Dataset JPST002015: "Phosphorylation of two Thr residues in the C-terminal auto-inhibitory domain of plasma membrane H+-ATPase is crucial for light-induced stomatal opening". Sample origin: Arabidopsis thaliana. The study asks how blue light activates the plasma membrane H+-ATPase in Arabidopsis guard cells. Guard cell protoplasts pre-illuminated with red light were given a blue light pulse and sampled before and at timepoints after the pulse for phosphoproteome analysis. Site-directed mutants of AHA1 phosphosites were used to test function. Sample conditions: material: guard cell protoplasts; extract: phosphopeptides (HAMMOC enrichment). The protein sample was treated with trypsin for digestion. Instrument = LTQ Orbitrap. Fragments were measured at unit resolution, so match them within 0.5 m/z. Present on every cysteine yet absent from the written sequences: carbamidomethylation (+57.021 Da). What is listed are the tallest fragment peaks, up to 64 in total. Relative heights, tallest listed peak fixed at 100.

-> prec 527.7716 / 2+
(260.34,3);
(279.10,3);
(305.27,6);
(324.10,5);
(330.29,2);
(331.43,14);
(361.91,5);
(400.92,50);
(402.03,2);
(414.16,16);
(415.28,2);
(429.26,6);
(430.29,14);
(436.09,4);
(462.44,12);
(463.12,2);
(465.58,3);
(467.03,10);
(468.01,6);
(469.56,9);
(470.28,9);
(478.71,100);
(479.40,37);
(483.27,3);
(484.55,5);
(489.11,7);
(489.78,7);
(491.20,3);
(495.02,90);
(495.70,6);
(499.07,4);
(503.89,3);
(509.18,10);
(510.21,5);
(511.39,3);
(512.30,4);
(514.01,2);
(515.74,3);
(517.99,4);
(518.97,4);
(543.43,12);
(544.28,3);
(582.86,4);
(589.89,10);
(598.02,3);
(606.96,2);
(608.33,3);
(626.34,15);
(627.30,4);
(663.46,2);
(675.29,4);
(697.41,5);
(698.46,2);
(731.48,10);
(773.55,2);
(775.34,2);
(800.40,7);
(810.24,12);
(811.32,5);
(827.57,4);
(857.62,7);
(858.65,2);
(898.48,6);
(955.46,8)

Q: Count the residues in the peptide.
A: A total of 10 residues.

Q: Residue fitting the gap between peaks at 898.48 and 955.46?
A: With a residue mass of 57.02, glycine (G) matches the gap of 56.98.

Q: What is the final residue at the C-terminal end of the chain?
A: K, lysine.

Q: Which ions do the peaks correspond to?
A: 260.34 [y2 +IK]; 331.43 [y3 +A]; 430.29 [y4 +V]; 543.43 [y5 +I]; 731.48 [y7 +GM]; 898.48 [y8 +S(ph)]; 955.46 [y9 +G]; 324.10 [b3 +VGS(ph)]; 512.30 [b5 +GM]; 400.92 [y8-H3PO4++]; 857.62 [y9-H3PO4]; 414.16 [b5-H3PO4]; 626.34 [b7-H3PO4]; 697.41 [b8-H3PO4]; 478.71 [prec-H3PO4++]; 415.28 [b5-H3PO4 isotope]; 544.28 [y5 isotope]; 627.30 [b7-H3PO4 isotope]; 698.46 [b8-H3PO4 isotope]; 858.65 [y9-H3PO4 isotope]

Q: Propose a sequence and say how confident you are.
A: VGS(ph)GMIVAIK, 99%

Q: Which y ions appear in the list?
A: y2, y3, y4, y5, y7, y8 and y9.

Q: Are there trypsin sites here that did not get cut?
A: No missed sites.

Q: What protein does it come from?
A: Probable serine/threonine-protein kinase CST (CST, P27450), residues 115 to 124 (shared; other genes: 1).

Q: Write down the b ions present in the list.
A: b3 and b5.